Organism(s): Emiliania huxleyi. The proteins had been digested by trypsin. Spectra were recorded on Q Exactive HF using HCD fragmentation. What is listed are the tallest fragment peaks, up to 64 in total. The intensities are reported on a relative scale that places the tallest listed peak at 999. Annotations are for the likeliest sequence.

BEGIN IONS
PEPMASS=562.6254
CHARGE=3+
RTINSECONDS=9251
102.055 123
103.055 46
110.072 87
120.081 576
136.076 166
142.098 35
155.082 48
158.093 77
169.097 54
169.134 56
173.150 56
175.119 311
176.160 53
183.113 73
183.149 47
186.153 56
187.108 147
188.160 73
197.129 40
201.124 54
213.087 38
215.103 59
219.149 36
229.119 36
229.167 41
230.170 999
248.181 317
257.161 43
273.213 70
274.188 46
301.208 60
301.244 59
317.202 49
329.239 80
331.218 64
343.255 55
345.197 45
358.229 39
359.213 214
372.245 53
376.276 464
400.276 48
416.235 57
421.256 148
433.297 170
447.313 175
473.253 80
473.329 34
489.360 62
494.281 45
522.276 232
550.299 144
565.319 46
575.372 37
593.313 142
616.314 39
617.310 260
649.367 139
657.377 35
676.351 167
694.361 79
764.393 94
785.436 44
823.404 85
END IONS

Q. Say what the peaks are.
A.
mz,ion
175.119,y1+ +R
274.188,y2+ +V
421.256,y3+ +F
550.299,y4+ +E
649.367,y5+ +V
764.393,y6+ +D
359.213,b1+ +[TMT6plex]-E
522.276,b2+ +Y
593.313,b3+ +A
694.361,b4+ +T
823.404,b5+ +E
158.093,y1-NH3+
257.161,y2-NH3+
676.351,b4-H2O+
331.218,a1+
494.281,a2+
565.319,a3+
102.055,E immonium
120.081,F immonium
136.076,Y immonium
230.170,cleaved tag

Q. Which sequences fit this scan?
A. [TMT6plex]-EYATEVDVEFVR
Conf.: very high, 99%

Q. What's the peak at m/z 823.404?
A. At m/z 823.404: b5+, corresponding to the first 5 residues (EYATE), charge 1+.

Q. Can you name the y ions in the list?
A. y1, y2, y3, y4, y5 and y6.

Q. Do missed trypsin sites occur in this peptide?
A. The peptide contains none.